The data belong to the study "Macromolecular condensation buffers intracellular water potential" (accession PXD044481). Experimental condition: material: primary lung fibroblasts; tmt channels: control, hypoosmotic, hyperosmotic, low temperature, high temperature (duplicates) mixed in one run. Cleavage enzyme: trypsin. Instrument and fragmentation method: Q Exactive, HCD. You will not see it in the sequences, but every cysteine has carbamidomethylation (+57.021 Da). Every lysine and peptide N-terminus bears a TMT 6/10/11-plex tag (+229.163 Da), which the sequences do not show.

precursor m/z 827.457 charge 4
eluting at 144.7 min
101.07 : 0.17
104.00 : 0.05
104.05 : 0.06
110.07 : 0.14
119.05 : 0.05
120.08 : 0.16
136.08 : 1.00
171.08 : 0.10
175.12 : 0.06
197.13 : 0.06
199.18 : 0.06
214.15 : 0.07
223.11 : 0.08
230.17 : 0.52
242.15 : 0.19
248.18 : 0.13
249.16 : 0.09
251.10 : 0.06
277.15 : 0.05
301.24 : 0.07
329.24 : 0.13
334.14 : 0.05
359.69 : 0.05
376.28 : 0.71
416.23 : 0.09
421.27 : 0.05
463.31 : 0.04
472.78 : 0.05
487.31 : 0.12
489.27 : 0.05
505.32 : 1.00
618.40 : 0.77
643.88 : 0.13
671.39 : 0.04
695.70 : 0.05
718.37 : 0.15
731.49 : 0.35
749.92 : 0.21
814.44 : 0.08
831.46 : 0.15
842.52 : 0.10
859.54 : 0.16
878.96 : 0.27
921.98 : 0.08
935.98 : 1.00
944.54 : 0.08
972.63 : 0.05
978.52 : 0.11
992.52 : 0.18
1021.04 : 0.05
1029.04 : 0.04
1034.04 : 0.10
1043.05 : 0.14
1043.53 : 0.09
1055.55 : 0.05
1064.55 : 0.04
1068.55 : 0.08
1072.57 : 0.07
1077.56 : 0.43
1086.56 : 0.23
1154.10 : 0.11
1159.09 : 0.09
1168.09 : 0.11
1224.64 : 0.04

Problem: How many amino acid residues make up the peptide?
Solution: It has 24 residues.

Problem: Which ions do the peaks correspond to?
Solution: 376.28 -> y_1, 505.32 -> y_2, 618.40 -> y_3, 731.49 -> y_4, 859.54 -> y_5, 972.63 -> y_6, 329.24 -> b_1, 489.27 -> b_2, 718.37 -> b_4, 831.46 -> b_5, 944.54 -> b_6, 643.88 -> b_9²⁺, 749.92 -> b_11²⁺, 814.44 -> b_12²⁺, 878.96 -> b_13²⁺, 935.98 -> b_14²⁺, 992.52 -> b_15²⁺, 1043.05 -> b_16²⁺, 1086.56 -> b_17²⁺, 1168.09 -> b_18²⁺, 1224.64 -> b_19²⁺, 487.31 -> y_2-H2O, 842.52 -> y_5-NH3, 421.27 -> y_5-H2O²⁺, 1034.04 -> b_16-H2O²⁺, 1077.56 -> b_17-H2O²⁺, 1159.09 -> b_18-H2O²⁺, 301.24 -> a_1, 214.15 -> int. QL-CO, 223.11 -> int. SY-CO, 242.15 -> int. QL, 249.16 -> int. YL-CO, 251.10 -> int. SY, 277.15 -> int. YL, 101.07 -> imm(Q), 136.08 -> imm(Y), 230.17 -> intact tag

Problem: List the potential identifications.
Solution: VCTQLLVSRPDEENITSYLQLIEK
ID confidence: 0.99

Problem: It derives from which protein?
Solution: Protein Smaug homolog 2 (Samd4b, Q80XS6), residues 475 to 498.

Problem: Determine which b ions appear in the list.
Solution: b1, b2, b4, b5, b6, b9, b11, b12, b13, b14, b15, b16, b17, b18 and b19.